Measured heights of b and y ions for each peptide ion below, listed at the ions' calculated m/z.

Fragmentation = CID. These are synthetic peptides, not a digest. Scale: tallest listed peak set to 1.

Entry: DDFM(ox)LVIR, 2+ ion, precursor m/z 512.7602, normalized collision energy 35
* mz:175.119 int:0.299 = y1
* mz:231.061 int:0.096 = b2
* mz:288.203 int:0.771 = y2
* mz:324.199 int:0.010 = y5++
* mz:378.130 int:0.219 = b3
* mz:387.271 int:0.490 = y3
* mz:397.733 int:1.000 = y6++
* mz:455.247 int:0.031 = y7++
* mz:500.355 int:0.516 = y4
* mz:525.165 int:0.201 = b4
* mz:638.249 int:0.275 = b5
* mz:647.391 int:0.397 = y5
* mz:737.317 int:0.508 = b6
* mz:794.459 int:0.269 = y6
* mz:850.401 int:0.382 = b7
* mz:909.486 int:0.003 = y7

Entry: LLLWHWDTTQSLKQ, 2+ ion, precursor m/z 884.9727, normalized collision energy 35
* mz:275.171 int:0.138 = y2
* mz:340.259 int:0.091 = b3
* mz:388.255 int:0.070 = y3
* mz:403.224 int:0.007 = y7++
* mz:475.287 int:0.141 = y4
* mz:526.339 int:0.100 = b4
* mz:533.279 int:0.012 = b8++
* mz:583.803 int:0.020 = b9++
* mz:603.346 int:0.100 = y5
* mz:622.307 int:0.303 = y10++
* mz:647.833 int:0.024 = b10++
* mz:663.398 int:0.532 = b5
* mz:691.349 int:0.212 = b11++
* mz:704.394 int:0.163 = y6
* mz:715.347 int:0.648 = y11++
* mz:747.891 int:0.057 = b12++
* mz:771.889 int:0.845 = y12++
* mz:805.441 int:0.589 = y7
* mz:811.938 int:0.470 = b13++
* mz:828.431 int:0.209 = y13++
* mz:849.477 int:0.414 = b6
* mz:920.468 int:0.427 = y8
* mz:964.504 int:0.561 = b7
* mz:1065.552 int:0.165 = b8
* mz:1106.548 int:1.000 = y9
* mz:1166.599 int:0.182 = b9
* mz:1243.607 int:0.893 = y10
* mz:1294.658 int:0.356 = b10
* mz:1381.690 int:0.224 = b11
* mz:1429.686 int:0.179 = y11
* mz:1494.774 int:0.560 = b12
* mz:1542.770 int:0.029 = y12
* mz:1622.869 int:0.086 = b13

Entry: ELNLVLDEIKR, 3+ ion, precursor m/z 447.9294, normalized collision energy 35
* mz:152.111 int:0.001 = y2++
* mz:175.119 int:0.003 = y1
* mz:208.653 int:0.003 = y3++
* mz:243.134 int:0.007 = b2
* mz:273.174 int:0.007 = y4++
* mz:303.214 int:0.002 = y2
* mz:330.687 int:0.111 = y5++
* mz:357.177 int:0.003 = b3
* mz:387.229 int:1.000 = y6++
* mz:416.298 int:0.017 = y3
* mz:436.764 int:0.810 = y7++
* mz:470.261 int:0.002 = b4
* mz:493.306 int:0.075 = y8++
* mz:545.341 int:0.001 = y4
* mz:550.327 int:0.131 = y9++
* mz:569.329 int:0.002 = b5
* mz:584.335 int:0.001 = b10++
* mz:606.869 int:0.003 = y10++
* mz:660.367 int:0.002 = y5
* mz:682.413 int:0.001 = b6
* mz:773.452 int:0.001 = y6
* mz:797.440 int:0.001 = b7
* mz:926.483 int:0.001 = b8

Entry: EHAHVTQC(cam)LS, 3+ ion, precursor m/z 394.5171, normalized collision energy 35
* mz:219.134 int:0.003 = y2
* mz:238.106 int:0.001 = b4++
* mz:267.109 int:0.004 = b2
* mz:287.640 int:0.003 = b5++
* mz:338.146 int:0.001 = b3
* mz:338.164 int:0.001 = b6++
* mz:379.165 int:0.023 = y3
* mz:402.193 int:0.006 = b7++
* mz:422.703 int:0.001 = y7++
* mz:458.221 int:0.003 = y8++
* mz:475.205 int:0.005 = b4
* mz:482.209 int:0.265 = b8++
* mz:507.223 int:0.002 = y4
* mz:526.751 int:0.003 = y9++
* mz:538.751 int:1.000 = b9++
* mz:574.273 int:0.001 = b5
* mz:608.271 int:0.001 = y5
* mz:675.321 int:0.001 = b6
* mz:803.379 int:0.001 = b7
* mz:963.410 int:0.001 = b8

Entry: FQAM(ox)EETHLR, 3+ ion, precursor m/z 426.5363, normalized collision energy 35
* mz:175.119 int:0.022 = y1
* mz:213.135 int:0.014 = y3++
* mz:263.658 int:0.058 = y4++
* mz:276.134 int:0.161 = b2
* mz:288.203 int:0.025 = y2
* mz:328.180 int:0.018 = y5++
* mz:347.171 int:0.017 = b3
* mz:392.701 int:0.007 = y6++
* mz:466.219 int:0.056 = y7++
* mz:494.207 int:0.010 = b4
* mz:495.703 int:0.005 = b8++
* mz:501.737 int:1.000 = y8++
* mz:526.310 int:0.028 = y4
* mz:565.767 int:0.093 = y9++
* mz:623.249 int:0.013 = b5
* mz:655.352 int:0.012 = y5
* mz:752.292 int:0.007 = b6
* mz:784.395 int:0.023 = y6
* mz:853.340 int:0.001 = b7
* mz:931.430 int:0.001 = y7
* mz:990.399 int:0.001 = b8

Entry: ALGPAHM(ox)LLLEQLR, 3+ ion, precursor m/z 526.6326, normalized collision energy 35
* mz:175.119 int:0.006 = y1
* mz:185.128 int:0.036 = b2
* mz:208.634 int:0.001 = y3++
* mz:242.150 int:0.010 = b3
* mz:273.156 int:0.002 = y4++
* mz:274.153 int:0.001 = b6++
* mz:288.203 int:0.011 = y2
* mz:329.698 int:0.034 = y5++
* mz:339.203 int:0.001 = b4
* mz:347.671 int:0.001 = b7++
* mz:386.240 int:0.010 = y6++
* mz:404.213 int:0.047 = b8++
* mz:410.240 int:0.002 = b5
* mz:416.262 int:0.036 = y3
* mz:442.782 int:0.001 = y7++
* mz:460.755 int:0.212 = b9++
* mz:516.299 int:0.006 = y8++
* mz:517.297 int:0.065 = b10++
* mz:545.304 int:0.104 = y4
* mz:547.299 int:0.006 = b6
* mz:581.818 int:0.038 = b11++
* mz:584.829 int:0.008 = y9++
* mz:620.348 int:0.005 = y10++
* mz:645.847 int:0.020 = b12++
* mz:658.388 int:0.173 = y5
* mz:668.874 int:0.095 = y11++
* mz:694.334 int:0.003 = b7
* mz:697.385 int:1.000 = y12++
* mz:702.389 int:0.012 = b13++
* mz:753.927 int:0.013 = y13++
* mz:771.472 int:0.018 = y6
* mz:807.418 int:0.023 = b8
* mz:884.556 int:0.001 = y7
* mz:920.502 int:0.025 = b9
* mz:1031.592 int:0.001 = y8
* mz:1033.586 int:0.005 = b10
* mz:1162.629 int:0.001 = b11
* mz:1239.688 int:0.001 = y10

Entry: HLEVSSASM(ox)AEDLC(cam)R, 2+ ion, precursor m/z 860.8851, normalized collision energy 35
* mz:251.150 int:0.213 = b2
* mz:335.150 int:0.129 = y2
* mz:380.193 int:0.131 = b3
* mz:406.201 int:0.027 = b8++
* mz:448.234 int:0.329 = y3
* mz:455.691 int:0.030 = y7++
* mz:479.261 int:0.327 = b4
* mz:515.237 int:0.011 = b10++
* mz:534.726 int:0.010 = y9++
* mz:563.261 int:0.367 = y4
* mz:566.293 int:0.102 = b5
* mz:637.272 int:0.006 = b12++
* mz:653.325 int:0.073 = b6
* mz:671.292 int:0.005 = y12++
* mz:692.303 int:0.121 = y5
* mz:724.362 int:0.275 = b7
* mz:763.340 int:0.268 = y6
* mz:773.829 int:0.003 = b14++
* mz:792.356 int:0.090 = y14++
* mz:811.394 int:0.172 = b8
* mz:910.376 int:0.082 = y7
* mz:958.430 int:0.093 = b9
* mz:997.408 int:0.465 = y8
* mz:1029.467 int:0.096 = b10
* mz:1068.445 int:0.282 = y9
* mz:1155.477 int:0.374 = y10
* mz:1158.510 int:0.231 = b11
* mz:1242.509 int:1.000 = y11
* mz:1273.536 int:0.365 = b12
* mz:1341.577 int:0.584 = y12
* mz:1386.621 int:0.127 = b13
* mz:1470.620 int:0.995 = y13
* mz:1546.651 int:0.099 = b14

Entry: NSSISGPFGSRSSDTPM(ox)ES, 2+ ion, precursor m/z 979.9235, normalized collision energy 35
* mz:289.114 int:0.007 = b3
* mz:382.128 int:0.034 = y3
* mz:402.198 int:0.021 = b4
* mz:479.181 int:0.748 = y4
* mz:489.230 int:0.044 = b5
* mz:513.214 int:0.003 = y9++
* mz:546.252 int:0.018 = b6
* mz:580.228 int:0.247 = y5
* mz:585.241 int:0.003 = y11++
* mz:589.283 int:0.005 = b12++
* mz:643.305 int:0.010 = b7
* mz:690.313 int:0.006 = b14++
* mz:695.255 int:0.024 = y6
* mz:707.301 int:0.022 = y13++
* mz:735.812 int:0.032 = y14++
* mz:779.328 int:0.101 = y15++
* mz:782.287 int:0.040 = y7
* mz:789.363 int:0.013 = b16++
* mz:790.373 int:0.054 = b8
* mz:847.394 int:0.046 = b9
* mz:862.881 int:0.186 = b17++
* mz:869.319 int:0.100 = y8
* mz:879.386 int:0.233 = y17++
* mz:922.902 int:0.087 = y18++
* mz:927.402 int:0.599 = b18++
* mz:934.427 int:0.041 = b10
* mz:1025.420 int:0.099 = y9
* mz:1090.528 int:0.137 = b11
* mz:1112.452 int:0.076 = y10
* mz:1169.474 int:0.261 = y11
* mz:1177.560 int:0.082 = b12
* mz:1264.592 int:0.093 = b13
* mz:1316.542 int:0.015 = y12
* mz:1379.619 int:0.346 = b14
* mz:1413.595 int:0.193 = y13
* mz:1470.617 int:0.275 = y14
* mz:1480.666 int:1.000 = b15
* mz:1557.649 int:0.276 = y15
* mz:1577.719 int:0.009 = b16
* mz:1670.733 int:0.018 = y16
* mz:1724.754 int:0.003 = b17